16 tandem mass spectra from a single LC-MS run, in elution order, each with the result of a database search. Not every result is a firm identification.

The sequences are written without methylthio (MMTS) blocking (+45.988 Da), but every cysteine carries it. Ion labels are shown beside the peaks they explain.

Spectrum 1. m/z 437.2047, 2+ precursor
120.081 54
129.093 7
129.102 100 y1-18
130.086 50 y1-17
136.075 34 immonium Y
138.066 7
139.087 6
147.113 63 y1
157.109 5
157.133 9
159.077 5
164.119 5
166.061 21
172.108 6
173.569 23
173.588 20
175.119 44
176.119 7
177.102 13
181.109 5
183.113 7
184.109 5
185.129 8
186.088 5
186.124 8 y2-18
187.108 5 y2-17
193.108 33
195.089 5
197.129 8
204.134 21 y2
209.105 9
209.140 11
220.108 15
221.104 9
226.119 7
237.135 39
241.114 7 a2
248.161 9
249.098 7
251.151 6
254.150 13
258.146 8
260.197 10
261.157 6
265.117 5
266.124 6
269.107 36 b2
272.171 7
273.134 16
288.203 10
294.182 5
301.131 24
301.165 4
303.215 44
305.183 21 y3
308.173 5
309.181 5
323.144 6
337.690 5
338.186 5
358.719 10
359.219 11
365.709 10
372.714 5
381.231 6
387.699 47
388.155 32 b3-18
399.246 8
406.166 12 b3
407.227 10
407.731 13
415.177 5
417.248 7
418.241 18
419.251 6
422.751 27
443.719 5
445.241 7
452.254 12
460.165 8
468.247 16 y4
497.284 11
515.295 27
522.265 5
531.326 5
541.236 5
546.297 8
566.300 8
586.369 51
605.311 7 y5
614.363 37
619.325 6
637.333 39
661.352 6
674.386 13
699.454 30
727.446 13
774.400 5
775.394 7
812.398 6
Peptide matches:
1) HMHYTGK, probability 0.95
Theoretical neutral mass: 872.3963 Da
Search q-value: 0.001
Precursor neutral mass: 872.395 Da

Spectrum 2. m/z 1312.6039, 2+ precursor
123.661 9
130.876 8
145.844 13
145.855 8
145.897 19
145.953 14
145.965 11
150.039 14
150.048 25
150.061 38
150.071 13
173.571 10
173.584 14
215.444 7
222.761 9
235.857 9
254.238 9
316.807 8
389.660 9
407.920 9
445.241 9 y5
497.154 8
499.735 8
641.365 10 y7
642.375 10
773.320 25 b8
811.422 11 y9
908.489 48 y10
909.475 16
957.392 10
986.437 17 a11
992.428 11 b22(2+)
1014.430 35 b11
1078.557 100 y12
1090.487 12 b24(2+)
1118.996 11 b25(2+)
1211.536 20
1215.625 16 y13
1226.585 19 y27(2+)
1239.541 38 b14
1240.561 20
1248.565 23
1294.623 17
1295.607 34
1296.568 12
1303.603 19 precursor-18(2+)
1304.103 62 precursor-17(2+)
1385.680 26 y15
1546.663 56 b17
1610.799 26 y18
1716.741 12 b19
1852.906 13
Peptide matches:
1) GDRGENGSP[Oxidation]GAPGAP[Oxidation]GHP[Oxidation]GPP[Oxidation]GPVGPSGK, probability 0.35
Precursor neutral mass: 2623.193 Da

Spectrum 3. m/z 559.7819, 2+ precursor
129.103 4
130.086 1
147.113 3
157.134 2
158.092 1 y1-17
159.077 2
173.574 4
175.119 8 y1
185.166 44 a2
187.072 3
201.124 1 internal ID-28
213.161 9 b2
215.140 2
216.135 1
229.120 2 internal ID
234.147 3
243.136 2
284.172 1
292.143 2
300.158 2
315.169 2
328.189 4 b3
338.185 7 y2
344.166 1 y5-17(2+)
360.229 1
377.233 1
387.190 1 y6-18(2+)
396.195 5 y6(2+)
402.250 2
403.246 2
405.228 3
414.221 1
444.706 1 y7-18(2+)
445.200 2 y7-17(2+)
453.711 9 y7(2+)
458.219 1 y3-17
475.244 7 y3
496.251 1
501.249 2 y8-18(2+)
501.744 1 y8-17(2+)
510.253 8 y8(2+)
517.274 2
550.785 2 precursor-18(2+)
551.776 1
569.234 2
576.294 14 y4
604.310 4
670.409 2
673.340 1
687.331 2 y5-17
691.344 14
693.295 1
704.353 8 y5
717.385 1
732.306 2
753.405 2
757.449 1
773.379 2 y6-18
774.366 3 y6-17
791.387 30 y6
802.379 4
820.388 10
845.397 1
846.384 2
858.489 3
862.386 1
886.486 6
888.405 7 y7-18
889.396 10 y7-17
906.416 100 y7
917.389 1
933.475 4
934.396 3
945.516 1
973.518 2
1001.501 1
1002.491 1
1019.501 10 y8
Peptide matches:
1) VIDSQTHYR, probability 0.99
Theoretical neutral mass: 1117.5516 Da
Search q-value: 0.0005
Precursor neutral mass: 1117.549 Da

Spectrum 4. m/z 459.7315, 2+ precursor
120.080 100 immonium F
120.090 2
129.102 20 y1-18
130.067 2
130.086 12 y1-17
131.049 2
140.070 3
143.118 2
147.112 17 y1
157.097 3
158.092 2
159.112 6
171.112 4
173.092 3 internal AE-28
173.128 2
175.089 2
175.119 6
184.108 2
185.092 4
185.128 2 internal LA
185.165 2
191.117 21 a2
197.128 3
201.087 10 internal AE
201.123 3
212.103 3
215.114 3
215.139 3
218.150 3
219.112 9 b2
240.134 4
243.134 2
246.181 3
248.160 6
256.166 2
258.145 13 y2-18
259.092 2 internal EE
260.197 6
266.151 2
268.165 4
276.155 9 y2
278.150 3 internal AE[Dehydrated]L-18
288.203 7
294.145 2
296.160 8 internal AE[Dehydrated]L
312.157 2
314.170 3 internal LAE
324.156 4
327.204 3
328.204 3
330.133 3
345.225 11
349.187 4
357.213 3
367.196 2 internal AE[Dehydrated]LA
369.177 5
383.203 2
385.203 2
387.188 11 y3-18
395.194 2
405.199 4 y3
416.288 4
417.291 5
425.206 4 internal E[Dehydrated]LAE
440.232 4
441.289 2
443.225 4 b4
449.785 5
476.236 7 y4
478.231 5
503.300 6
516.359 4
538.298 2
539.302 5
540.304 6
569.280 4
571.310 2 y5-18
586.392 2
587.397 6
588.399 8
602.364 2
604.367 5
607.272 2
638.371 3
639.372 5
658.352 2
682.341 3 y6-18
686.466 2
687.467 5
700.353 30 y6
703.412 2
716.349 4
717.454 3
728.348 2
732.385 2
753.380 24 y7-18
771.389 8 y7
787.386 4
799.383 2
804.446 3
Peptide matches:
1) FAE[Dehydrated]LAEEK, probability 0.55
2) FAELAEE[Dehydrated]K, probability 0.15
3) FAELAE[Dehydrated]EK, probability 0.10
Precursor neutral mass: 917.448 Da

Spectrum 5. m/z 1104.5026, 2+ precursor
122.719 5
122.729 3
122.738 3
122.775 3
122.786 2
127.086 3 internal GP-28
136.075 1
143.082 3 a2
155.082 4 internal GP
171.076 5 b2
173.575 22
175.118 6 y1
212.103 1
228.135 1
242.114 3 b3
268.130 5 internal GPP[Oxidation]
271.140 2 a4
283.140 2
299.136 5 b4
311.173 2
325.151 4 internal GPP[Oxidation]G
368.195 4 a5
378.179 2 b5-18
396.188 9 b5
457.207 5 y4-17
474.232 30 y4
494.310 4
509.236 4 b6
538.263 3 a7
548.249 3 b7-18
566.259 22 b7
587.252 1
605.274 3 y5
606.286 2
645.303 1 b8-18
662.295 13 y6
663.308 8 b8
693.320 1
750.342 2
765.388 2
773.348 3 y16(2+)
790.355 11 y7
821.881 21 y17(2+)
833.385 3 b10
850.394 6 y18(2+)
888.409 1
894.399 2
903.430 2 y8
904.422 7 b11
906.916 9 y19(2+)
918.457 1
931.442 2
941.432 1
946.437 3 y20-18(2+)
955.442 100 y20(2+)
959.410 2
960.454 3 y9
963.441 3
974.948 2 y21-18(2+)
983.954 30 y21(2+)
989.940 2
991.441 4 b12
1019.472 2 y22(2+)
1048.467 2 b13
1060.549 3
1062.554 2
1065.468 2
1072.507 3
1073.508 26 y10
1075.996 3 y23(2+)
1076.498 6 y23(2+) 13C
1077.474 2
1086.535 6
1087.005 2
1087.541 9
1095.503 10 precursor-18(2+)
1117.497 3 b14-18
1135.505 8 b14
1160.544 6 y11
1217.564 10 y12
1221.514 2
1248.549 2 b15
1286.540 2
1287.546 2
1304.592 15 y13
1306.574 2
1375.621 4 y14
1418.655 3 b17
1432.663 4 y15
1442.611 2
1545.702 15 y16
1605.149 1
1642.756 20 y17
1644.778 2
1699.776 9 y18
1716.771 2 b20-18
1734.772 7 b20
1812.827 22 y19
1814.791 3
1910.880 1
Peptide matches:
1) GP[Oxidation]AGPP[Oxidation]GPP[Oxidation]GASGSP[Oxidation]GLQGMP[Oxidation]GER, probability 0.75
Precursor neutral mass: 2206.991 Da

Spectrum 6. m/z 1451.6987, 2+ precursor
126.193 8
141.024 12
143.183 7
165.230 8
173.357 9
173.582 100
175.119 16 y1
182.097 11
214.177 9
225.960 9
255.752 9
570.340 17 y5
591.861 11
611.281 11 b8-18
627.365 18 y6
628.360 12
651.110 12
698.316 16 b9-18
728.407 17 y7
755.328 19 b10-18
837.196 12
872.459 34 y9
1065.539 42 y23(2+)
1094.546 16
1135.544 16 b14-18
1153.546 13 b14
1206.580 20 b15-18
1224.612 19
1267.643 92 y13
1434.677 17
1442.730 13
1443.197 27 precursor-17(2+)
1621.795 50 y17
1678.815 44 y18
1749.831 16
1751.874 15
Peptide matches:
1) GPTGSAGTSGPP[Oxidation]GLAGPP[Oxidation]GSP[Oxidation]GPQGSTGPQGIR, probability 0.30
Precursor neutral mass: 2901.383 Da

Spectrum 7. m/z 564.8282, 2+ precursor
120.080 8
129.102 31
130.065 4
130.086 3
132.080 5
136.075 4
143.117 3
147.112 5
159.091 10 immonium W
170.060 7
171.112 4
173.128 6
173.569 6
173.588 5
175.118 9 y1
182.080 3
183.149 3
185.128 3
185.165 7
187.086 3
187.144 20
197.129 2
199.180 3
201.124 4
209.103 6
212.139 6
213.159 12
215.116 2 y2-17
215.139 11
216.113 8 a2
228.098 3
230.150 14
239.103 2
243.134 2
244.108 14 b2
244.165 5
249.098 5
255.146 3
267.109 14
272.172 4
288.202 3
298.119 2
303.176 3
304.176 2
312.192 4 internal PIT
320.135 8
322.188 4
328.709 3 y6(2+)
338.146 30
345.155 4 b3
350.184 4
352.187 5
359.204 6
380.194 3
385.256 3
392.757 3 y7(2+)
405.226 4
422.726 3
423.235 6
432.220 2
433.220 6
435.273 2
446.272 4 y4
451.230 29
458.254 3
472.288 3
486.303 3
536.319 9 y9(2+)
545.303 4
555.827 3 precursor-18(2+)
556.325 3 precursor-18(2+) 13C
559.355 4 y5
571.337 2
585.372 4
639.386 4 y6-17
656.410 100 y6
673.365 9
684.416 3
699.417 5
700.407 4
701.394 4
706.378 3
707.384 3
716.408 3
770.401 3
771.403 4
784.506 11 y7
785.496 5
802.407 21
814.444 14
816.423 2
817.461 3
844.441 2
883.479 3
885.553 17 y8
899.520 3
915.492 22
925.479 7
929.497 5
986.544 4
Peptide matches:
1) GWTKPITIGR, probability 0.99
Theoretical neutral mass: 1127.6451 Da
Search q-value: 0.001
Precursor neutral mass: 1127.642 Da

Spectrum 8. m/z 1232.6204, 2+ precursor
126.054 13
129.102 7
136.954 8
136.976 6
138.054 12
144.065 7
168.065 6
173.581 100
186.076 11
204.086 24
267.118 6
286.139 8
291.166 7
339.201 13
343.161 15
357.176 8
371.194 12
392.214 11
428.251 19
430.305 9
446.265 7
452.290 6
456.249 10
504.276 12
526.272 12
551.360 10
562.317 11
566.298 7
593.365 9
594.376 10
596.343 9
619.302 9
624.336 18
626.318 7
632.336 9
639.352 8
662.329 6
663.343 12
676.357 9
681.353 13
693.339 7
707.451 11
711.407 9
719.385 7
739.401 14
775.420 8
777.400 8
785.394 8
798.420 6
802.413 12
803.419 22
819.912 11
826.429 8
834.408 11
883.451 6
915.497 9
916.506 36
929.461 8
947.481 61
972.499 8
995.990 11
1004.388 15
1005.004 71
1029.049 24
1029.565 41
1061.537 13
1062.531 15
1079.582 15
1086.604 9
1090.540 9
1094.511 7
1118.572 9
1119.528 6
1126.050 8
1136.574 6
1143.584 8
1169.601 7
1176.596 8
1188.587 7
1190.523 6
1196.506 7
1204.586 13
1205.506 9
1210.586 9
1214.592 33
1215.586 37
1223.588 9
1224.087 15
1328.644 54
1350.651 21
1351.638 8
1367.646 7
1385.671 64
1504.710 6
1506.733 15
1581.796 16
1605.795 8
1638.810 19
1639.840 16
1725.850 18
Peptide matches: no reliable match
Precursor neutral mass: 2463.226 Da

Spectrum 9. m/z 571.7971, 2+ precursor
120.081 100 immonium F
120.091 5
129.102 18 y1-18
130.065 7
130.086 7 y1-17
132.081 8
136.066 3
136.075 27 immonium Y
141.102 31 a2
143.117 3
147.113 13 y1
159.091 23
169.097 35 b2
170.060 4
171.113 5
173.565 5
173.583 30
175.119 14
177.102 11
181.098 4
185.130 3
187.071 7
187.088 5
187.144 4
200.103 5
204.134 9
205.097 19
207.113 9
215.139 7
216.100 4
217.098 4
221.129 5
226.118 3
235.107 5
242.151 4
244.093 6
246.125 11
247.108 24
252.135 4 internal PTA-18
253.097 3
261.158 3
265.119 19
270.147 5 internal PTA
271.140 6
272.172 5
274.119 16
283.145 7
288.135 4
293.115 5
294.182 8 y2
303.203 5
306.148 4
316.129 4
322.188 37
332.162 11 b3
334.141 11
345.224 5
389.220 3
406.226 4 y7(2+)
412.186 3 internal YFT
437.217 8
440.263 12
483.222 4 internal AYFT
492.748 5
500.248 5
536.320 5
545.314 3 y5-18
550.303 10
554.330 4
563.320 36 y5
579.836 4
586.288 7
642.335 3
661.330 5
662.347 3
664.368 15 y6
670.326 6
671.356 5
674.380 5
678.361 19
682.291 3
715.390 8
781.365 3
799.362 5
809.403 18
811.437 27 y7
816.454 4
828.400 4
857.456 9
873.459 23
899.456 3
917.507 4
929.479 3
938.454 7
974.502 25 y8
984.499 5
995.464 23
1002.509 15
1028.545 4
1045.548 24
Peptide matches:
1) PAYFTPTAFK, probability 0.99
Theoretical neutral mass: 1141.5808 Da
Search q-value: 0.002
Precursor neutral mass: 1141.580 Da

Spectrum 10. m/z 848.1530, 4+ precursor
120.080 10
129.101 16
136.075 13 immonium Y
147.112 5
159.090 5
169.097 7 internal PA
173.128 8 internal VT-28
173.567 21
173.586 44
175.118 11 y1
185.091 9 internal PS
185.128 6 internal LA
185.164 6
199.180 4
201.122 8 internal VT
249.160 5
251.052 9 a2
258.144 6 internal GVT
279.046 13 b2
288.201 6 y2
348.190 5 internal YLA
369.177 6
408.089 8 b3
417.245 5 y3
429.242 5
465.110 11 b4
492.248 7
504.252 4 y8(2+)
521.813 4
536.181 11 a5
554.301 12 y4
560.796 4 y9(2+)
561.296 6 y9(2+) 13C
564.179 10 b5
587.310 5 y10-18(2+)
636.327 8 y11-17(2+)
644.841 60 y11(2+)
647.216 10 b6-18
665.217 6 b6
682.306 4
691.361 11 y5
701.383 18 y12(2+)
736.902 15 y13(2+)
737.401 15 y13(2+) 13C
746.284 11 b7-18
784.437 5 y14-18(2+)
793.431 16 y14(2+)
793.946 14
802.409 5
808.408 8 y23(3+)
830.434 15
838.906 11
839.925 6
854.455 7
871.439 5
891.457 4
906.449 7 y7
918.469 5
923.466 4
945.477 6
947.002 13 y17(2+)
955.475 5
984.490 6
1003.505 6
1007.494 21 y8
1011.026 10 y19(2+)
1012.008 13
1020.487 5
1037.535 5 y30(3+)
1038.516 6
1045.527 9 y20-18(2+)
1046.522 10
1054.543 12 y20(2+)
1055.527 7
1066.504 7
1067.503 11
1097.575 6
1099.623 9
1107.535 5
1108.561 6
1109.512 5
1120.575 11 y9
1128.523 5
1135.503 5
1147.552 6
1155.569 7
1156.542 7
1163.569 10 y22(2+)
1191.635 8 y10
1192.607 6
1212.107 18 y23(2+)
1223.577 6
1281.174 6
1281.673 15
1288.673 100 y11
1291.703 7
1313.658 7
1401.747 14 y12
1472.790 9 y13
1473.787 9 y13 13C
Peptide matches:
1) CEEGVTVTTPSMSGAGSYLALPALTNTHHELR via the M+1 peak, probability 0.99
Theoretical neutral mass: 3387.5897 Da
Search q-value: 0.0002
Precursor neutral mass: 3388.583 Da (M+1 peak)

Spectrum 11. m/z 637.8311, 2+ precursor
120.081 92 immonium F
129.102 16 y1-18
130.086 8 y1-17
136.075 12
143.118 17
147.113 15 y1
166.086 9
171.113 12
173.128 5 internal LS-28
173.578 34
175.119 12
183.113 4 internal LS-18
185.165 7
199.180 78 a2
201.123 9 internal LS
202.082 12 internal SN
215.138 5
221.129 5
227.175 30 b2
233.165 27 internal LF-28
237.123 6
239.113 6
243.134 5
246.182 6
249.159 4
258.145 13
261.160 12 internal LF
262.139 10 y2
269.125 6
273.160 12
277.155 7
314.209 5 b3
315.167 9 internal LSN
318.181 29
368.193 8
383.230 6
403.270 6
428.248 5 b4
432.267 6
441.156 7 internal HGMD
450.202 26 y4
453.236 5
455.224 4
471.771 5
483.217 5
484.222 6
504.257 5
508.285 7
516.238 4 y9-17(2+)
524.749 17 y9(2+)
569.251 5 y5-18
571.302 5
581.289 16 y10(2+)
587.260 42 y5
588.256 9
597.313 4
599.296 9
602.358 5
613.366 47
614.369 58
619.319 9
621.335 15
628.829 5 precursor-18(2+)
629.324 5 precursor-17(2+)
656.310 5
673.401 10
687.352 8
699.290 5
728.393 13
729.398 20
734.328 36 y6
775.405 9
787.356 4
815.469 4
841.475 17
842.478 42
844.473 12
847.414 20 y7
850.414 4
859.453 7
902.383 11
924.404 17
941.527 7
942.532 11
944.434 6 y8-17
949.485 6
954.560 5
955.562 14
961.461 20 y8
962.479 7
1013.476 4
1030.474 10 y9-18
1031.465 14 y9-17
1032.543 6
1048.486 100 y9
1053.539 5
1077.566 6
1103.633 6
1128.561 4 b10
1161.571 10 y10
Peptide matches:
1) LLSNLFHGMDK, probability 0.99
Theoretical neutral mass: 1273.6489 Da
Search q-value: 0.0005
Precursor neutral mass: 1273.648 Da

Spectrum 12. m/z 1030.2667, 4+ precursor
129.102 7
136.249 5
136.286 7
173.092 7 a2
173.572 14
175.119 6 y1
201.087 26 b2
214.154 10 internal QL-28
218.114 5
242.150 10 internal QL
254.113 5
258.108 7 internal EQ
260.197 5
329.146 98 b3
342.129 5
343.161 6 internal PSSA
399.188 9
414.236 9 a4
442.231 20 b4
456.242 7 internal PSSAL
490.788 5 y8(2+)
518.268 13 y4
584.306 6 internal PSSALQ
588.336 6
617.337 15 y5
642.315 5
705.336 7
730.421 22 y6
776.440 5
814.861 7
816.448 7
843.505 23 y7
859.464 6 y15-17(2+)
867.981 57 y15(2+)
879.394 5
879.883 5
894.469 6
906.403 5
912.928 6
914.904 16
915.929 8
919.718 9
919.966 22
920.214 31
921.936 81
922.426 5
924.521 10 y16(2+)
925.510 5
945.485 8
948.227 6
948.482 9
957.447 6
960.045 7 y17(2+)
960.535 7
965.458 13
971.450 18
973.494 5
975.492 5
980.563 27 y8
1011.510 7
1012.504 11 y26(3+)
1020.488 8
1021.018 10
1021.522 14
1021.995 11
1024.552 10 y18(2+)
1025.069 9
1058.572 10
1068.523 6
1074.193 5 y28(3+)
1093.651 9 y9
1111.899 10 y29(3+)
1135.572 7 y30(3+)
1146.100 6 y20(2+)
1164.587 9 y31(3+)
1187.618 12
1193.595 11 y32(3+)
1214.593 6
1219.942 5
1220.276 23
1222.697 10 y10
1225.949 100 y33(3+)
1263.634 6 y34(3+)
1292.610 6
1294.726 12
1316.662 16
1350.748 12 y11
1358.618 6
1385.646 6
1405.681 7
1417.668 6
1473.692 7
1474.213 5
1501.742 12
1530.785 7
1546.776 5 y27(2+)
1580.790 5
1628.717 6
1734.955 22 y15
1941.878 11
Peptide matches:
1) AEQLPSSALQGSEQREDQDEALPSSIQELHLLVQNTR via the M+1 peak, probability 0.98
Theoretical neutral mass: 4116.0360 Da
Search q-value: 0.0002
Precursor neutral mass: 4117.038 Da (M+1 peak)

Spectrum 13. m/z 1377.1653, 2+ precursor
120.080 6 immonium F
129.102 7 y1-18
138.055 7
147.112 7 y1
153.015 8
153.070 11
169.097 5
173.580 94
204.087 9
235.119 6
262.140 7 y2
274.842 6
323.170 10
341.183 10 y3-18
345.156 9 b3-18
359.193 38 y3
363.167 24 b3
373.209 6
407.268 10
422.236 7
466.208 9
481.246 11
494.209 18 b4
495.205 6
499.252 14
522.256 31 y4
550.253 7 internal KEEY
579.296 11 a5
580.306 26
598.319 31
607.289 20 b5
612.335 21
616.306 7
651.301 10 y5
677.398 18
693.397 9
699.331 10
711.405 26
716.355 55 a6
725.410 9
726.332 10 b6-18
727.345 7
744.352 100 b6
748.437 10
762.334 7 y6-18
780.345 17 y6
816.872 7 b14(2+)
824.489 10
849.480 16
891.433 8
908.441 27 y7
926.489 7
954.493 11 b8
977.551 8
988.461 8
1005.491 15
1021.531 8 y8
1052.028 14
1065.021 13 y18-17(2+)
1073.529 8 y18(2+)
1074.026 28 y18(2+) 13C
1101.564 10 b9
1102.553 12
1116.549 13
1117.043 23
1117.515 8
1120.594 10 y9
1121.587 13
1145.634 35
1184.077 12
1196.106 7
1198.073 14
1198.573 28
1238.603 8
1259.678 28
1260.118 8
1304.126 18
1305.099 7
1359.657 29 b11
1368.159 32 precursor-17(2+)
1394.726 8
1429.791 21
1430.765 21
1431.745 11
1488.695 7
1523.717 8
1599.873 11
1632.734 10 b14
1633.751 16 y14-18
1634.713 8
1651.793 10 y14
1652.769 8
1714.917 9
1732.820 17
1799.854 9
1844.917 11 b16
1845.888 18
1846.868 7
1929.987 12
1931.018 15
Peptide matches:
1) FSQMLHPIFEEASDVIKEEYPDK via the M+1 peak, probability 0.99
Theoretical neutral mass: 2751.3102 Da
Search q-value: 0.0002
Precursor neutral mass: 2752.316 Da (M+1 peak)

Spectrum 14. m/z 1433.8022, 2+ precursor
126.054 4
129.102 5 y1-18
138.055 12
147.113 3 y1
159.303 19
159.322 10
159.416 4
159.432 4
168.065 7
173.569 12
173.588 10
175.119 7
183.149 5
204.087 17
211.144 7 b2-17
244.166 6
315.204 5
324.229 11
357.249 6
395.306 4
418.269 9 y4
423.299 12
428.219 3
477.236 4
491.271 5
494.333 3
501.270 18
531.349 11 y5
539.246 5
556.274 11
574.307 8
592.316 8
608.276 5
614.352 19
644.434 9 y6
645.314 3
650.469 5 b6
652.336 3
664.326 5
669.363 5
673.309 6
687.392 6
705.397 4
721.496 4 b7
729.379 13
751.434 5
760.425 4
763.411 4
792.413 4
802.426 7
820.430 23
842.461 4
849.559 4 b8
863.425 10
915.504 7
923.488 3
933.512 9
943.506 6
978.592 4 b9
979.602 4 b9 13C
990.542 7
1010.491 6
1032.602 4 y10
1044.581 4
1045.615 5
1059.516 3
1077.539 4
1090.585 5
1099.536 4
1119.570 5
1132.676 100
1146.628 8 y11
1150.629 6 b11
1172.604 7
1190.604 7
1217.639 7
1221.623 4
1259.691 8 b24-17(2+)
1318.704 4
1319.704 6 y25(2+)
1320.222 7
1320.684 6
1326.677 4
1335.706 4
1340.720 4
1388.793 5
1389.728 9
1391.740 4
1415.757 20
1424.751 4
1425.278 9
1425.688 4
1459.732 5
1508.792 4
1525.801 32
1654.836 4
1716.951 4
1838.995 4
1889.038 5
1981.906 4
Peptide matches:
1) KVPILVAQEGDSLQQLNDSSVIISALK via the M+1 peak, probability 0.75
Precursor neutral mass: 2865.590 Da (M+1 peak)

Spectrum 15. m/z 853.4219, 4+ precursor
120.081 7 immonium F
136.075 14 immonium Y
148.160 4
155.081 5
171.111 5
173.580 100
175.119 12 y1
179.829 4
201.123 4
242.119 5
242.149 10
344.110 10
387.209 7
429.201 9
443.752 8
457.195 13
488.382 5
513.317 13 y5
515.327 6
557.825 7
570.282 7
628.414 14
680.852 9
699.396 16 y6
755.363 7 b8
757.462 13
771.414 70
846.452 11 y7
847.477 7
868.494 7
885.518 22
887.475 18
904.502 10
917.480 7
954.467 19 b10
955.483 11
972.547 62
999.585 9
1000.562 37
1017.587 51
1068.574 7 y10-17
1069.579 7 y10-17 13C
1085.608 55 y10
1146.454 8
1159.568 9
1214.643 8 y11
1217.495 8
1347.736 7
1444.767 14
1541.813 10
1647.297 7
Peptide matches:
1) LPGCVPAAAQPGSYPALSAQ[Deamidated]AAQEPAAFWGPLAR, probability 0.20
2) LPGCVPAAAQPGSYPALSAQAAQ[Deamidated]EPAAFWGPLAR, probability 0.20
3) LPGCVPAAAQPGSYPALSAQAAQEPAAFWGPLAR via the M+1 peak, probability 0.15
Precursor neutral mass: 3409.658 Da

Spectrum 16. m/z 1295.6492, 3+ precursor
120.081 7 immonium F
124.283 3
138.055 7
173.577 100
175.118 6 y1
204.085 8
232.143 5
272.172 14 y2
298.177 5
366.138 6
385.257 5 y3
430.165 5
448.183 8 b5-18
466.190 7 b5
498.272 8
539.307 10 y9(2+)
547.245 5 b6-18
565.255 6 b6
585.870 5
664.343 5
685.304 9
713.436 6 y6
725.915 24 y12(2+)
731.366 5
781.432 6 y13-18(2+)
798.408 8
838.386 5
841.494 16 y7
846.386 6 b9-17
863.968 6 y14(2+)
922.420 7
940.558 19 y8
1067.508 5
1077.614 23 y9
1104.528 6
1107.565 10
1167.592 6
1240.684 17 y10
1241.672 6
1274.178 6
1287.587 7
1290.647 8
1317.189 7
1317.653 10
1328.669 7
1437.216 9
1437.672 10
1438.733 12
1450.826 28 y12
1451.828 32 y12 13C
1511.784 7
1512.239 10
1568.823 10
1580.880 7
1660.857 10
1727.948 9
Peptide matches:
1) SGSSFVGQLFNQHMDVFYLFEPLYHVQNTLIPR via the M+1 peak, probability 0.85
Theoretical neutral mass: 3882.9192 Da
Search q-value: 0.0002
Precursor neutral mass: 3883.926 Da (M+1 peak)

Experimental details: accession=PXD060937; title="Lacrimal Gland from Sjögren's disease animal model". The sample originates from Mus musculus. Experimental condition: material: lacrimal gland; strain: BALB/c; health: healthy control; time: 38 weeks of age; extract: urea lysate, S-Trap tryptic digest. Proteins were proteolysed with trypsin. How were the spectra acquired? On Orbitrap Fusion ETD, using HCD.